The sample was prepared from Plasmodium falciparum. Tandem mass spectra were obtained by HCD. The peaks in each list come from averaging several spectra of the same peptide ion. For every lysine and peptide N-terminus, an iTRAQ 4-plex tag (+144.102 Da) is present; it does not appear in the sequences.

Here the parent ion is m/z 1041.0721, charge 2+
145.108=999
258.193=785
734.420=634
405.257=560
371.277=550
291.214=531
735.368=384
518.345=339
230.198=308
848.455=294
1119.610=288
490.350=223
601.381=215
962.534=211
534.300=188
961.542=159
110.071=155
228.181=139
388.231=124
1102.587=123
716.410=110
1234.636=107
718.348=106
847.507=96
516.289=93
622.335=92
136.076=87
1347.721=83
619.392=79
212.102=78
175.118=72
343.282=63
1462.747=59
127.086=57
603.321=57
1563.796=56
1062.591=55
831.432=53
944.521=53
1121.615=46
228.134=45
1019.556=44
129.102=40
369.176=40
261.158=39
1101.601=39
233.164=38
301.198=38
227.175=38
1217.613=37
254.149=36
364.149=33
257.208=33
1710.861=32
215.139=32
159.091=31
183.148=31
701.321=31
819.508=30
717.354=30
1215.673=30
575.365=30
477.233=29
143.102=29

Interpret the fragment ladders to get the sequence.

Precursor m/z 1041.0721, charge 2+, neutral mass 2080.130 Da.

y series, reading in from the C-terminus, initial value water plus a proton (19.018):
y1 291.214: +272.196 = K(+144.10)
y2 405.257: +114.043 = N
y3 534.300: +129.043 = E
y5 735.368: +201.068 = possibly N + S (order not shown)
y6 848.455: +113.087 = L/I
y7 961.542: +113.087 = L/I
y8 1062.591: +101.049 = T
y9 1119.610: +57.019 = G
y10 1234.636: +115.026 = D
y11 1347.721: +113.085 = L/I
y12 1462.747: +115.026 = D
y13 1563.796: +101.049 = T
y14 1710.861: +147.065 = F
Taking the last y ion from MH+ leaves 370.28 = a mass that would fit L/I + L/I, after taking off the terminal +144.10

Reading from the N-terminal end, the b series starts at a proton (1.007):
b1 258.193: +257.186 = L/I with the terminal +144.10
b2 371.277: +113.084 = L/I
b3 518.345: +147.068 = F
b4 619.392: +101.047 = T
b5 734.420: +115.028 = D
b6 847.507: +113.087 = L/I
b7 962.534: +115.027 = D
b8 1019.556: +57.022 = G

So far the sequence reads LLFTDLDGTLL[201.068]ENK, with masses in place of the unread parts. Mass does not tell L from I, so L stands for either.

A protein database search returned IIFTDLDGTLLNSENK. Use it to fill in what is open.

The gap of 201.068 is NS, calculated 201.075.
The peptide's calculated mass is 2080.130 Da.

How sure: 99%
Explained peaks: intact tag 145.108, int. TL 215.139, int. LL 227.175, int. LN 228.134, a1 230.198, int. IF-CO 233.164, b1 258.193, int. IF 261.158, y1 291.214, a2 343.282, int. FTD 364.149, b2 371.277, y2-NH3 388.231, y2 405.257, int. IFTD 477.233, a3 490.350, y3-H2O 516.289, b3 518.345, y3 534.300, b4-H2O 601.381, y4-H2O 603.321, b4 619.392, b5-H2O 716.410, y5-NH3 718.348, b5 734.420, y5 735.368, a6 819.508, y6-NH3 831.432, b6 847.507, y6 848.455, b7-H2O 944.521, y7 961.542, b7 962.534, b8 1019.556, y8 1062.591, y9-H2O 1101.601, b9-H2O 1102.587, y9 1119.610, b10-H2O 1215.673, y10-NH3 1217.613, y10 1234.636, y11 1347.721, y12 1462.747, y13 1563.796, y14 1710.861